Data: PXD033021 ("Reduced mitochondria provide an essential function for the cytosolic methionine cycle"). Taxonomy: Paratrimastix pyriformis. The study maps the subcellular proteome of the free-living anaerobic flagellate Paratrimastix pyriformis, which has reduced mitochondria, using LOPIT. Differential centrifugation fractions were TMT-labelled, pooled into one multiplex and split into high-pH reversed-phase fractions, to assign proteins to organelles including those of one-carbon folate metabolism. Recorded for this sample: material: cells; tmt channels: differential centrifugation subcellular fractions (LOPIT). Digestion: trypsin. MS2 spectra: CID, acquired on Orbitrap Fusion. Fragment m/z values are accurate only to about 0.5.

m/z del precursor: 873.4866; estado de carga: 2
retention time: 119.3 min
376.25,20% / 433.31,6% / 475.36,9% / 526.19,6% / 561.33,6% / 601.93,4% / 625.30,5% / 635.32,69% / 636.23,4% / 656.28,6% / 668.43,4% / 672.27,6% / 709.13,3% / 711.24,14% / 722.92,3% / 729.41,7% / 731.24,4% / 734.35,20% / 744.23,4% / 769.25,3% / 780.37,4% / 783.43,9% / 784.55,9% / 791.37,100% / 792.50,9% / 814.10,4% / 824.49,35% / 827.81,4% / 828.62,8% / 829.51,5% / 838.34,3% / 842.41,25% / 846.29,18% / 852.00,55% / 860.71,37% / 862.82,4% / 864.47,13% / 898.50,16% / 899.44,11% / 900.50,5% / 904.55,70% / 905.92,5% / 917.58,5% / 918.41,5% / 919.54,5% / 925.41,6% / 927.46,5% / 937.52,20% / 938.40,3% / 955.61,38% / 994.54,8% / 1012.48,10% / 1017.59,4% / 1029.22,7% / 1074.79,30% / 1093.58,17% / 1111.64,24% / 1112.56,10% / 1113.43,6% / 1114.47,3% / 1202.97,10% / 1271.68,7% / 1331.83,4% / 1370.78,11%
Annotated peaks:
* 791.37 = y5
* 904.55 = y6
* 635.32 = y3
* 955.61 = b9
* 824.49 = b8-H2O
* 1074.79 = y8
* 842.41 = b8
* 1111.64 = b11
* 937.52 = b9-H2O
* 734.35 = y4
* 376.25 = y1
* 1093.58 = b11-H2O
* 711.24 = b7-H2O
* 864.47 = p-H2O++
* 1370.78 = b13
* 1112.56 = b11 M+1
* 1012.48 = b10
* 475.36 = y2
* 792.50 = y5 M+1
* 994.54 = b10-H2O
* 729.41 = b7
* 1271.68 = b12
* 526.19 = b5-H2O
* 672.27 = b6
* 1017.59 = y7
* 1331.83 = y10
* 636.23 = y3 M+1
* 601.93 = y9++
* 722.92 = y11++
Possible peptides:
1. SVDLEQGILGVC[Carbamidomethyl]VK[TMT6plex] (prob. 99%)
Elemental formula: C73[13C]4H133N18[15N]O24S; Bonds covered: 11 of 13; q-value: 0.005; Protein match: 40S ribosomal protein S3 (PAPYR_4798, A0ABQ8ULE9); Protein positions: 176-189; Measured neutral mass: 1744.959 Da